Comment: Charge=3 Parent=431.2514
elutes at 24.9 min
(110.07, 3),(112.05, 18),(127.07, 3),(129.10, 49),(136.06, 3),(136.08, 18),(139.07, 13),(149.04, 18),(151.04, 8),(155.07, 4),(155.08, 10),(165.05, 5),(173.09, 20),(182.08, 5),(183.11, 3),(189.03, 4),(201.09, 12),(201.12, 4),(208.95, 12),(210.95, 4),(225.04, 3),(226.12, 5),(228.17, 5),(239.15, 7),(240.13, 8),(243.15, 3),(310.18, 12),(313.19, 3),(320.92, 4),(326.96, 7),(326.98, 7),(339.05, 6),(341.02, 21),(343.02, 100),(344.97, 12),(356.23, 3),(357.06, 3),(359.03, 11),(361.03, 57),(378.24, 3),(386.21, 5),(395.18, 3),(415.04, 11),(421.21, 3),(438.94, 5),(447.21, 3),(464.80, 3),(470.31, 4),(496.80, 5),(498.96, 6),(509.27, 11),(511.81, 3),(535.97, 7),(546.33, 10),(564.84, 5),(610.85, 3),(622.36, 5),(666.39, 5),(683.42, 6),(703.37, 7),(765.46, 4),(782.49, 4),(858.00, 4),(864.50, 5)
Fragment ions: 182.08: y1; 310.18: y2; 509.27: y4; 622.36: y5; 864.50: y7; 496.80: y8^2; 546.33: y9^2; 610.85: y10^2; 201.09: b2; 421.21: y3-NH3; 765.46: b7-H2O; 173.09: a2; 136.08: Imm-Y
Leading candidate: AEVKNKLAQKY
ID confidence: near certain, 99%
Mods: none; Molecular formula: C58H98N16O17; Calculated mass: 1290.7296 Da; Error: +2.2 ppm; Explained intensity: 18%; Backbone bonds with an ion: 8 of 10; Neutral mass: 1290.732 Da; Order not fixed by the main ion series: N5-K6, A8-Q9

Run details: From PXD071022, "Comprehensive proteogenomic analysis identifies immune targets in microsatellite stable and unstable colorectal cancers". Material from Homo sapiens was analysed. The sample: material: primary tumor tissue (rectum); clinical group: rectum adenocarcinoma; extract: HLA class I peptides (W6/32 immunoprecipitation). Enzyme: none (no digestion step). Measurements were performed with Orbitrap Ascend as the instrument.